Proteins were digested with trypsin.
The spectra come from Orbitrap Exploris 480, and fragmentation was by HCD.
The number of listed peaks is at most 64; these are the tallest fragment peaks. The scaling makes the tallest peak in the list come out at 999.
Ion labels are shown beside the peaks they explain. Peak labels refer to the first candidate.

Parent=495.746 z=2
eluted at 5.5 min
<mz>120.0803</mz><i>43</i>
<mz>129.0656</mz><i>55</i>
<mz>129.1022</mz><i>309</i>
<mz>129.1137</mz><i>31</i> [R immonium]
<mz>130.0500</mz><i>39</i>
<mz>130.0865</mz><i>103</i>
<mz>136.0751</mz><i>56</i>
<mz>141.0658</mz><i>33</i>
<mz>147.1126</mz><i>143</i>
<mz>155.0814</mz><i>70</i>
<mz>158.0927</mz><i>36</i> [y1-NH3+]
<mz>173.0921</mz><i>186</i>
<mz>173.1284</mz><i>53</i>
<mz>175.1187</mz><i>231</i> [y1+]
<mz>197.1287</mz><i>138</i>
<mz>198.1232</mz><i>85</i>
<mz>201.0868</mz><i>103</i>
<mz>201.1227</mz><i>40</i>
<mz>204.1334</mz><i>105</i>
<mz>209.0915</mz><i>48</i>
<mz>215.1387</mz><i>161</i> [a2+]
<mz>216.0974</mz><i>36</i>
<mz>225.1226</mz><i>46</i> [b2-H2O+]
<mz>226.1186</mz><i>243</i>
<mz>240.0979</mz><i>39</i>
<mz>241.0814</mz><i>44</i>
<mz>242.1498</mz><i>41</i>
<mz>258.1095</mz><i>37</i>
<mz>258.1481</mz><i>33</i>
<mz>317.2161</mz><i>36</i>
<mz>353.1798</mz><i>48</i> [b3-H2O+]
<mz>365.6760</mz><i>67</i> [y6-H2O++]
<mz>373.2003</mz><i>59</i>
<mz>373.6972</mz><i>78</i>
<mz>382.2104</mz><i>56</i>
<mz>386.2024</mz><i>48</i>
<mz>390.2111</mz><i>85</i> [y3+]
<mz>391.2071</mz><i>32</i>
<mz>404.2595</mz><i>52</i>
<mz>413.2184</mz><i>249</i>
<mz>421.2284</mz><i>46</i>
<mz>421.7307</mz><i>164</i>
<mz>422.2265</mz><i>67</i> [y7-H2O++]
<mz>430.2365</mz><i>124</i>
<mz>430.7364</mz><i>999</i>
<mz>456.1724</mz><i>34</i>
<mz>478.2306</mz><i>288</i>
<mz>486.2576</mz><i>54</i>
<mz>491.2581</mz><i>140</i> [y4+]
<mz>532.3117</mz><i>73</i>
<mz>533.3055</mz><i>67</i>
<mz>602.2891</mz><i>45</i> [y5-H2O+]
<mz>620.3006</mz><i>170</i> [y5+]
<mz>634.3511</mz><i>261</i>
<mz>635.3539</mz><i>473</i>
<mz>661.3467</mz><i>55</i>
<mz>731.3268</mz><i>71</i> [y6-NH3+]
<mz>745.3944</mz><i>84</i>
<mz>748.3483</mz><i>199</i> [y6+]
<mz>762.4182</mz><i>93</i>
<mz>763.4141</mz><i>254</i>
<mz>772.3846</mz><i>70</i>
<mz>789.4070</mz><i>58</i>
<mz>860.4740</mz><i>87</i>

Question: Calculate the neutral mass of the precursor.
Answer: The m/z less the proton mass (1.00728), all multiplied by 2, is 989.477 Da.

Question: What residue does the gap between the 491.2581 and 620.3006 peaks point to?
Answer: Observed difference: 129.0425. Matching residue: glutamate (E). Residue mass: 129.0426.

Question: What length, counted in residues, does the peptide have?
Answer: It has 8 residues.

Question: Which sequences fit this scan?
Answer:
1) ELQETSQR	99%

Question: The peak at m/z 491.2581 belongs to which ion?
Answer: Assignment for m/z 491.2581: y4+, i.e. the last 4 residues (TSQR), charge 1+.